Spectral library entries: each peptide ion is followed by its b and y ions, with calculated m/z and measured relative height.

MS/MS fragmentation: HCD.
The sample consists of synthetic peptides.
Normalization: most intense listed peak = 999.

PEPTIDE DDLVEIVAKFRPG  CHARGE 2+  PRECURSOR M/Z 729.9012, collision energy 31
(1016.589,999) <y9>
(344.145,969) <b3>
(774.462,799) <y7>
(675.394,629) <y6>
(887.546,539) <y8>
(443.214,380) <b4>
(572.256,340) <b5>
(604.357,290) <y5>
(1115.657,240) <y10>
(476.262,230) <y4>
(643.859,210) <b11 2+>
(508.798,190) <y9 2+>
(558.332,190) <y10 2+>
(614.874,190) <y11 2+>
(231.061,160) <b2>
(685.340,150) <b6>
(329.193,110) <y3>
(444.277,90) <y8 2+>
(173.092,70) <y2>
(672.388,40) <y12 2+>
(387.735,30) <y7 2+>
(784.409,30) <b7>

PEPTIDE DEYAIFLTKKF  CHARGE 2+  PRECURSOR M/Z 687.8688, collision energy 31
(245.077,999) <b2>
(408.140,879) <b3>
(479.177,879) <b4>
(783.476,709) <y6>
(896.560,420) <y7>
(967.598,380) <y8>
(565.834,360) <y9 2+>
(294.181,330) <y2>
(636.408,270) <y5>
(523.324,260) <y4>
(422.276,200) <y3>
(1130.661,190) <y9>
(592.261,180) <b5>
(484.302,90) <y8 2+>
(739.330,90) <b6>
(448.784,80) <y7 2+>
(630.355,80) <y10 2+>
(166.086,60) <y1>
(852.414,30) <b7>
(392.242,20) <y6 2+>
(953.461,20) <b8>
(1209.651,20) <b10>

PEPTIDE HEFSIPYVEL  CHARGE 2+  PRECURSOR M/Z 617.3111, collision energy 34
(614.293,999) <b5>
(874.409,559) <b7>
(267.109,310) <b2>
(132.102,240) <y1>
(414.177,220) <b3>
(356.177,210) <b6 2+>
(501.209,210) <b4>
(973.478,100) <b8>
(620.329,80) <y5>
(261.145,60) <y2>
(711.346,50) <b6>
(1102.520,40) <b9>
(307.650,20) <b5 2+>
(437.708,20) <b7 2+>
(487.243,20) <b8 2+>

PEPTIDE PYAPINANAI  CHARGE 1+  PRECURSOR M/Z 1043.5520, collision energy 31
(332.160,999) <b3>
(712.399,719) <y7>
(261.123,480) <b2>
(542.297,410) <b5>
(727.377,370) <b7>
(429.213,340) <b4>
(783.436,240) <y8>
(656.340,220) <b6>
(841.420,160) <b8>
(912.457,160) <b9>
(502.262,100) <y5>
(317.182,50) <y3>

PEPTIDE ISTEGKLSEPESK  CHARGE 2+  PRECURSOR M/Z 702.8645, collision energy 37
(460.240,999) <y4>
(234.145,819) <y2>
(789.399,410) <y7>
(676.315,300) <y6>
(974.515,280) <y9>
(646.322,260) <y12 2+>
(147.113,240) <y1>
(201.123,190) <b2>
(917.494,170) <y8>
(602.806,160) <y11 2+>
(1291.638,160) <y12>
(1103.558,130) <y10>
(487.761,100) <y9 2+>
(616.330,80) <b6>
(1204.606,70) <y11>

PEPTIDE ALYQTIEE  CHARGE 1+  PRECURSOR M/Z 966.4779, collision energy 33
(348.192,999) <b3>
(185.128,963) <b2>
(577.298,892) <b5>
(277.103,464) <y2>
(476.250,428) <b4>
(390.187,143) <y3>
(491.235,143) <y4>
(690.382,71) <b6>

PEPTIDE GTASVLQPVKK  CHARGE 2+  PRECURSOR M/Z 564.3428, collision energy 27
(712.472,999) <y6>
(485.308,729) <y9 2+>
(471.329,719) <y4>
(898.572,460) <y8>
(449.790,350) <y8 2+>
(811.540,340) <y7>
(599.388,270) <y5>
(969.609,260) <y9>
(159.076,200) <b2>
(317.146,180) <b4>
(275.208,170) <y2>
(147.113,150) <y1>
(416.214,140) <b5>
(535.832,120) <y10 2+>
(657.357,90) <b7>
(529.298,80) <b6>
(406.274,50) <y7 2+>
(853.478,40) <b9>
(230.114,30) <b3>
(356.739,20) <y6 2+>
(374.276,20) <y3>
(981.573,20) <b10>

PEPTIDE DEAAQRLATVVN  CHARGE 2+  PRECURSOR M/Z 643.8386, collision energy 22
(528.278,999) <b10 2+>
(577.812,735) <b11 2+>
(1055.548,735) <b10>
(232.129,471) <y2>
(478.743,471) <b9 2+>
(855.432,471) <b8>
(956.480,377) <b9>
(133.061,189) <y1>
(245.077,189) <b2>
(316.114,170) <b3>
(432.245,132) <y4>
(784.395,132) <b7>
(387.151,113) <b4>
(331.198,75) <y3>
(428.220,75) <b8 2+>
(671.311,75) <b6>
(1154.616,75) <b11>
(503.282,38) <y5>
(515.210,38) <b5>
(772.468,38) <y7>
(900.526,38) <y8>
(971.563,38) <y9>
(1042.600,38) <y10>

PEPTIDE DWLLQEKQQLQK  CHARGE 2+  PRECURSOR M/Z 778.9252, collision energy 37
(302.114,999) <b2>
(415.198,250) <b3>
(147.113,110) <y1>
(644.373,110) <y5>
(1142.653,110) <y9>
(772.468,90) <y6>
(275.171,80) <y2>
(388.255,70) <y3>
(901.510,70) <y7>
(1029.569,70) <y8>
(516.314,40) <y4>
(1041.536,40) <b8>
(528.282,30) <b4>
(571.830,30) <y9 2+>
(1169.595,30) <b9>

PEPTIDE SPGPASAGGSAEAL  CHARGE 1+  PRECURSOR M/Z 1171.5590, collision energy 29
(987.474,999) <y12>
(969.427,599) <b12>
(1040.464,500) <b13>
(930.453,430) <y11>
(1084.527,370) <y13>
(568.273,350) <b7>
(840.385,260) <b11>
(410.203,250) <b5>
(682.315,180) <b9>
(769.348,170) <b10>
(625.294,150) <b8>
(762.363,150) <y9>
(675.331,100) <y8>
(497.235,80) <b6>
(604.294,80) <y7>
(185.092,30) <b2>

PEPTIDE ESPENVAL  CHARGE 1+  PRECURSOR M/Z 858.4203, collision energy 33
(642.346,999) <y6>
(314.135,922) <b3>
(656.289,922) <b6>
(557.220,717) <b5>
(443.177,410) <b4>
(727.326,230) <b7>
(217.082,205) <b2>
(203.139,128) <y2>
(416.250,128) <y4>